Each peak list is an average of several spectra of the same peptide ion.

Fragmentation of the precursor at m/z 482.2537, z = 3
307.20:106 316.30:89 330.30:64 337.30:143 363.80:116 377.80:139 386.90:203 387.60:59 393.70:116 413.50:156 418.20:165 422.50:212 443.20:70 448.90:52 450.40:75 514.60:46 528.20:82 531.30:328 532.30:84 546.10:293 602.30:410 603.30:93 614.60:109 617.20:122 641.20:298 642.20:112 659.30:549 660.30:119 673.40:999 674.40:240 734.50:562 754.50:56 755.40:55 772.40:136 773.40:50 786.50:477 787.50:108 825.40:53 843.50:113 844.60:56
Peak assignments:
m/z 418.20: y4
m/z 531.30: y5
m/z 602.30: y6
m/z 673.40: y7
m/z 337.30: y7^2
m/z 786.50: y8
m/z 393.70: y8^2
m/z 450.40: y9^2
m/z 546.10: b5
m/z 659.30: b6
m/z 772.40: b7
m/z 386.90: b7^2
m/z 843.50: b8
m/z 422.50: b8^2
m/z 614.60: b12^2
m/z 528.20: b5-H2O
m/z 377.80: b7-H2O^2
m/z 825.40: b8-H2O
m/z 448.90: b9-H2O^2
m/z 532.30: y5 isotope
m/z 603.30: y6 isotope
m/z 660.30: b6 isotope
m/z 674.40: y7 isotope
m/z 773.40: b7 isotope
m/z 787.50: y8 isotope
m/z 844.60: b8 isotope
Best match: EGMNNIIAAIEAAK
Match probability: 0.90
Other candidates: none found
PTMs: none | Chemical formula: C61H105N17O21S | Calculated monoisotopic mass: 1443.7392 Da | Intensity explained: 74% | Protein's organism: Escherichia coli | Residues whose order the peaks leave open: E1-N5, E11-A12, A13-K14

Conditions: Sample: Escherichia coli. Frag. method: CID. Expect fragment mass errors of up to 0.5 m/z.